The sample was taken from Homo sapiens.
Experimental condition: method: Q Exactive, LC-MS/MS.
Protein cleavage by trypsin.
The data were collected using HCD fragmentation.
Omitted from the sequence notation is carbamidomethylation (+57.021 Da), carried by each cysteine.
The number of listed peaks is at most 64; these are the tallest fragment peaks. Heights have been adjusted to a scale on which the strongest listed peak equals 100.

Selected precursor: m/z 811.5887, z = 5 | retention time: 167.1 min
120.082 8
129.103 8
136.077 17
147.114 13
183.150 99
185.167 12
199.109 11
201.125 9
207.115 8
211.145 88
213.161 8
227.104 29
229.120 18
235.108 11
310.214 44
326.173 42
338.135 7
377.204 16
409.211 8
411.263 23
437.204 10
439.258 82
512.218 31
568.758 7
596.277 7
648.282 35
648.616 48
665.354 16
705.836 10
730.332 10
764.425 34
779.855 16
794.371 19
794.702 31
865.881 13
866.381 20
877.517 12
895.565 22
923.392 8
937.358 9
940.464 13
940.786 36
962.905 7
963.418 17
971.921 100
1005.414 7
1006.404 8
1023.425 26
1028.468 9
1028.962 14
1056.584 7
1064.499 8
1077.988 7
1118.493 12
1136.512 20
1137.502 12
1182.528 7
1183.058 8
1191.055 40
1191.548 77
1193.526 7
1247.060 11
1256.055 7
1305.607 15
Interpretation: YASICQQN(+0.98)GLVPIVEPEVIPDGDHDLEHCQYVTEK [tentative, 50%] / YASICQ(+0.98)QNGLVPIVEPEVIPDGDHDLEHCQYVTEK [speculative, 20%] / YASICQQ(+0.98)NGLVPIVEPEVIPDGDHDLEHCQYVTEK [speculative, 20%]
Source protein: Fructose-bisphosphate aldolase B (ALDOB, P05062); Location: 174-208; Measured neutral mass: 4052.907 Da
Ion assignments, taking the likeliest candidate: y1-H2O 129.103 | immonium Y 136.077 | y1 147.114 | a2 207.115 | b2 235.108 | int(LVP) 310.214 | int(VEP) 326.173 | y3 377.204 | int(PIVE) 439.258 | y16^3+ 648.282 | y16^3+ 13C 648.616 | int(PIVEPE) 665.354 | y12^2+ 779.855 | y20^3+ 794.371 | y20^3+ 13C 794.702 | y14^2+ 865.881 | y14^2+ 13C 866.381 | y15^2+ 923.392 | y16-H2O^2+ 962.905 | y16-NH3^2+ 963.418 | y16^2+ 971.921 | b9-H2O 1005.414 | b9-NH3 1006.404 | b9 1023.425 | y17^2+ 1028.468 | y17^2+ 13C 1028.962 | y8 1064.499 | y18^2+ 1077.988 | b10-H2O 1118.493 | b10 1136.512 | y20-NH3^2+ 1182.528 | y20^2+ 1191.055 | y20^2+ 13C 1191.548 | y9 1193.526 | y21-NH3^2+ 1247.060